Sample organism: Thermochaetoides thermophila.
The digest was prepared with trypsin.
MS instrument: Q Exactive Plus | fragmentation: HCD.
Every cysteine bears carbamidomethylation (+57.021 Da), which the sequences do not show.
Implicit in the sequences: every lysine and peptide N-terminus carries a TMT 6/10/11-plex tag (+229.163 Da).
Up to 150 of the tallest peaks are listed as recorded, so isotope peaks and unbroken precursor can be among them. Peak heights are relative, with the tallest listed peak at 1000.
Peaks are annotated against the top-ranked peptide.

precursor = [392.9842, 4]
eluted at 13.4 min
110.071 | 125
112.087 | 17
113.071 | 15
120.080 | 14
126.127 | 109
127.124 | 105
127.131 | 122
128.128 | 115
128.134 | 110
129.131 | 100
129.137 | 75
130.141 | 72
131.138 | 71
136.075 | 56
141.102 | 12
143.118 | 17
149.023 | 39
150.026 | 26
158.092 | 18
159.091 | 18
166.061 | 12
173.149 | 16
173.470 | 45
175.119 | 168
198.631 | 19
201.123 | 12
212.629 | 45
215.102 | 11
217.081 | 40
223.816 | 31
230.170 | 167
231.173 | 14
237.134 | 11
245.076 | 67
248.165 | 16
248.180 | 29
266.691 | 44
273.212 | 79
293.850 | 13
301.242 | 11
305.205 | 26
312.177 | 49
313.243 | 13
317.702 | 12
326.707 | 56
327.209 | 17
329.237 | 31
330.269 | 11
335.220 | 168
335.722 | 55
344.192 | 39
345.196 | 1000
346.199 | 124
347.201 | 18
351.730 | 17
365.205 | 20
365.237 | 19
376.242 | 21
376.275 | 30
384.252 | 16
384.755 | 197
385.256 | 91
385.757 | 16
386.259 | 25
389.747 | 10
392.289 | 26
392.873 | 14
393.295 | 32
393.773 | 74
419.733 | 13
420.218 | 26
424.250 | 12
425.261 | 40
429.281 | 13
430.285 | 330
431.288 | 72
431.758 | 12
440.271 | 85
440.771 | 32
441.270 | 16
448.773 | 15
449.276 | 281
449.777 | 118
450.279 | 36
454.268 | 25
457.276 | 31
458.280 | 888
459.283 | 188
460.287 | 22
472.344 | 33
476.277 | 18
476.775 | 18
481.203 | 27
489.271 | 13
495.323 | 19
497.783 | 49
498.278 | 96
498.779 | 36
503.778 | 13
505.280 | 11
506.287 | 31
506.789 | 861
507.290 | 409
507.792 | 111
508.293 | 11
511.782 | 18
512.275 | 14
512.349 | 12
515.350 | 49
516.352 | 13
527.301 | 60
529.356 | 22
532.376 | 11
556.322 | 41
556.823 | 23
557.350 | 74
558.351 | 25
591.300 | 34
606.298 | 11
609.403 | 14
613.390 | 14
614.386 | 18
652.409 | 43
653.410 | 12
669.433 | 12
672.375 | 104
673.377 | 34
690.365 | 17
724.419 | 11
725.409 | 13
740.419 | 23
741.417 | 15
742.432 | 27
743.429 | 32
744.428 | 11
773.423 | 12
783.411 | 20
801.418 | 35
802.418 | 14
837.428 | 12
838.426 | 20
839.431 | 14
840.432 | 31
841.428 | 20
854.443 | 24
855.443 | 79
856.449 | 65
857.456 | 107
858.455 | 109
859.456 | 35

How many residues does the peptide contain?
The peptide is 9 residues long.

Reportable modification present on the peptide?
None to report.

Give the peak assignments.
110.071 imm(H), 112.087 imm(R-NH3), 126.127 tag reporter, 127.124 tag reporter, 127.131 tag reporter, 128.128 tag reporter, 128.134 tag reporter, 129.131 tag reporter, 129.137 tag reporter, 130.141 tag reporter, 131.138 tag reporter, 158.092 y(1)-NH3, 175.119 y(1), 215.102 internal VD, 217.081 internal DE-CO, 223.816 y(3)+++, 230.170 whole tag, 231.173 whole tag M+1, 237.134 internal VH, 245.076 internal DE, 266.691 y(2)++, 326.707 y(3)-NH3++, 327.209 y(3)-NH3++ M+1, 335.220 y(3)++, 335.722 y(3)++ M+1, 345.196 b(1), 346.199 b(1) M+1, 347.201 b(1) M+2, 376.242 y(4)-NH3++, 384.755 y(4)++, 385.256 y(4)++ M+1, 385.757 y(4)++ M+2, 430.285 a(2), 431.288 a(2) M+1, 440.271 b(2)-H2O, 441.270 b(2)-H2O M+1, 449.276 y(5)++, 449.777 y(5)++ M+1, 450.279 y(5)++ M+2, 458.280 b(2), 459.283 b(2) M+1, 460.287 b(2) M+2, 481.203 internal DEVH, 495.323 internal HK, 497.783 y(6)-H2O++, 498.278 y(6)-NH3++, 498.779 y(6)-NH3++ M+1, 506.789 y(6)++, 507.290 y(6)++ M+1, 507.792 y(6)++ M+2, 508.293 y(6)++ M+3, 515.350 y(2)-NH3, 516.352 y(2)-NH3 M+1, 529.356 a(3), 532.376 y(2), 556.322 y(7)++, 556.823 y(7)++ M+1, 557.350 b(3), 558.351 b(3) M+1, 652.409 y(3)-NH3, 653.410 y(3)-NH3 M+1, 669.433 y(3), 672.375 b(4), 673.377 b(4) M+1, 773.423 a(5), 783.411 b(5)-H2O, 801.418 b(5), 802.418 b(5) M+1

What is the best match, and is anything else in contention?
#1 DLVDEVHKR, 0.99

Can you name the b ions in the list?
b1, b2, b3, b4 and b5.

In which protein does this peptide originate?
alpha-amylase (CTHT_0020660, G0S3D9, Chaetomium thermophilum), residues 122 to 130.

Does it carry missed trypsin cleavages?
After K8; 1 in total.